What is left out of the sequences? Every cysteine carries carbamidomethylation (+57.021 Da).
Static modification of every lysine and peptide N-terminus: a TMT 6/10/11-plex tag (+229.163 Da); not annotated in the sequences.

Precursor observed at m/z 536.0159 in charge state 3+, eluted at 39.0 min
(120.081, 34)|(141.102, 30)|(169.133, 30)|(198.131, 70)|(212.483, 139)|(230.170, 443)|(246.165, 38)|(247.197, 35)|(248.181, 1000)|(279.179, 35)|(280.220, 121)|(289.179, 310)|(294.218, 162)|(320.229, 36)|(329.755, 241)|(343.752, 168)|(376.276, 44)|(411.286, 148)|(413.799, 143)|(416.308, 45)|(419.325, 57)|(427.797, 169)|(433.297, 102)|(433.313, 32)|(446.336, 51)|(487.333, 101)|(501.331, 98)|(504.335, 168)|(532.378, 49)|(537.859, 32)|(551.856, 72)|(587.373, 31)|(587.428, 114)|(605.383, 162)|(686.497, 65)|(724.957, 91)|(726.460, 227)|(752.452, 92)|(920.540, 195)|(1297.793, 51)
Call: KVPAFTAGK
Certainty: 0.99
Modifications: only the fixed ones | Formula: C67[13C]12H131N14[15N]3O17 | Theoretical neutral mass: 1605.0222 Da | Precursor mass error: +2.3 ppm | Intensity explained: 40% | Bond coverage: 7 of 8 | Observed mass: 1605.026 Da
Annotated peaks: [(230.17, "tag ion"), (920.54, "y7"), (427.80, "b4(2+)"), (343.75, "b2(2+)"), (504.34, "y3"), (605.38, "y4"), (294.22, "b1(2+)"), (587.43, "b1"), (433.30, "y2"), (501.33, "b5(2+)"), (752.45, "y5"), (551.86, "b6(2+)"), (686.50, "b2"), (376.28, "y1"), (120.08, "imm(F)"), (587.37, "b7(2+)")]

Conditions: The biological material was derived from Synechococcus elongatus PCC 7942 = FACHB-805. Sample conditions: strain: PCC 7942; method: TMT labelling, nanoLC-MS/MS Q Exactive HF-X, HCD DDA; mixed conditions: uninduced, 2 h induced, 4 h induced degron system (3 replicates each). Enzyme: trypsin.